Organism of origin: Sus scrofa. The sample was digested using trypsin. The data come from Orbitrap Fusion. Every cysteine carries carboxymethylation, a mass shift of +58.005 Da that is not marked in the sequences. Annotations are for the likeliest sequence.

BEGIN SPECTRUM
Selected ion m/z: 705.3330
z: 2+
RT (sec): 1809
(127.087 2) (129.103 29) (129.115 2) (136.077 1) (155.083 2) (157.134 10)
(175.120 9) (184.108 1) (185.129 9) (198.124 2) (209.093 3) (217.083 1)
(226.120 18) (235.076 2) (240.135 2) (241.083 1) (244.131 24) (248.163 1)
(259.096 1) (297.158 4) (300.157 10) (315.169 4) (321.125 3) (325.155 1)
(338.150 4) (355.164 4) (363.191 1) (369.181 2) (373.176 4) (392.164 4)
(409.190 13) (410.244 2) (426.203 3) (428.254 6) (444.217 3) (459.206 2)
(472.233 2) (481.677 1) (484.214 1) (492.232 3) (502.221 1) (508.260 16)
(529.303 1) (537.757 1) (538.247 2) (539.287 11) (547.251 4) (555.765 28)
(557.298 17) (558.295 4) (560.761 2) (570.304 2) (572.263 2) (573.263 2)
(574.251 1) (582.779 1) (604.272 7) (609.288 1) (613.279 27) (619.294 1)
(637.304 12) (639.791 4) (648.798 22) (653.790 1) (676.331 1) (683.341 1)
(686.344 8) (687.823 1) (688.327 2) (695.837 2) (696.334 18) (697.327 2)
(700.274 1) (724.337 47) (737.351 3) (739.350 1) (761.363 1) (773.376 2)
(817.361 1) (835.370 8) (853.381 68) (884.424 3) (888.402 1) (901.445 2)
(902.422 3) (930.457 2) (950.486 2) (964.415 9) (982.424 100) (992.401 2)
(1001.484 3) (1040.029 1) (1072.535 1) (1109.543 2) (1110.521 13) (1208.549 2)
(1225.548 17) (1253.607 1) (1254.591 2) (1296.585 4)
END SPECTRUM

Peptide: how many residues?
It has 12 residues.

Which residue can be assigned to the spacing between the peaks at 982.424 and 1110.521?
The separation is 128.097, consistent with lysine (K) at residue mass 128.095.

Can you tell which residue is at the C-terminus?
It is arginine (R).

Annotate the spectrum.
mz,ion
129.115,R immonium
157.134,a2+
175.120,y1+
185.129,b2+
217.083,int(ES)
235.076,int(AM[Dioxidation])
241.083,int(EE-H2O)
244.131,int(DK)
259.096,int(EE)
300.157,b3+
315.169,int(ADK)
321.125,y2-NH3+
338.150,y2+
355.164,int(DKE-H2O)
373.176,int(DKE)
392.164,y3-NH3+
409.190,y3+
410.244,b4-H2O+
428.254,b4+
444.217,int(ADKE)
502.221,int(DKEE)
508.260,y4+
529.303,a5+
539.287,b5-H2O+
547.251,y9-NH3++
555.765,y9++
557.298,b5+
604.272,y10-H2O++
613.279,y10++
619.294,y5-H2O+
637.304,y5+
639.791,y11-H2O++
648.798,y11++
686.344,b6+
696.334,precursor-H2O++
724.337,y6+
773.376,b7+
835.370,y7-H2O+
853.381,y7+
902.422,b8+
964.415,y8-H2O+
982.424,y8+
1001.484,b9+
1072.535,b10+
1110.521,y9+
1225.548,y10+
1296.585,y11+

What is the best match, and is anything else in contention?
LADKEESEVAM[Dioxidation]R (confidence 90%)